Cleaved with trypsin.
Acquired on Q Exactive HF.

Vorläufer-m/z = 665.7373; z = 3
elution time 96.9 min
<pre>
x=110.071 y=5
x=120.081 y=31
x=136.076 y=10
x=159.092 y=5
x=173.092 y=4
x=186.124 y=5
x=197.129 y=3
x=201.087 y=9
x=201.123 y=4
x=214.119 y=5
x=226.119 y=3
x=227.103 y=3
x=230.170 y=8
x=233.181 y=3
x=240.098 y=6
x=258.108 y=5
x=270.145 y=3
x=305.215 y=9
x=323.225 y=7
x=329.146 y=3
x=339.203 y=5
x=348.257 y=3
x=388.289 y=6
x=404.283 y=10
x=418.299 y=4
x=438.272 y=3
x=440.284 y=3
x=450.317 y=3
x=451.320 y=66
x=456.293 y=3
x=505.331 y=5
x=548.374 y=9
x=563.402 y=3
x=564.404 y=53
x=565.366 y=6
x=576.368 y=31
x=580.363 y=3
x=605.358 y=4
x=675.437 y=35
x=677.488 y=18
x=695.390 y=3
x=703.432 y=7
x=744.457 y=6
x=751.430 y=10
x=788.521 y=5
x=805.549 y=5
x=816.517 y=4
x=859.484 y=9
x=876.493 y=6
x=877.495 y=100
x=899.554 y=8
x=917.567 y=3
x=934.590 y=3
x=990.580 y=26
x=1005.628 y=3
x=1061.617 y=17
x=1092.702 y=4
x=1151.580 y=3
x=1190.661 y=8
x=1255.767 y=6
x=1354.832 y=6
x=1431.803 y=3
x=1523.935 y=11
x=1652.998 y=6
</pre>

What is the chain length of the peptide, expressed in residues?
The peptide is 13 residues long.

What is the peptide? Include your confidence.
1) [+304.2071]-VTAVSDIAEQLLK[+304.2071]	almost certain, 99%

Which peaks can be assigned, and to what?
877.50 → b6
451.32 → y1
564.40 → y2
675.44 → b4
576.37 → b3
990.58 → b7
677.49 → y3
1061.62 → b8
404.28 → b1
305.22 → whole tag
859.48 → b6-H2O
548.37 → a3
201.09 → int. AE
1190.66 → b9
240.10 → int. EQ-H2O
744.46 → b5-H2O
788.52 → y4-NH3
805.55 → y4
505.33 → b2
258.11 → int. EQ
173.09 → int. TA
934.59 → y5
329.15 → int. AEQ
917.57 → y5-NH3
1431.80 → b11
1005.63 → y6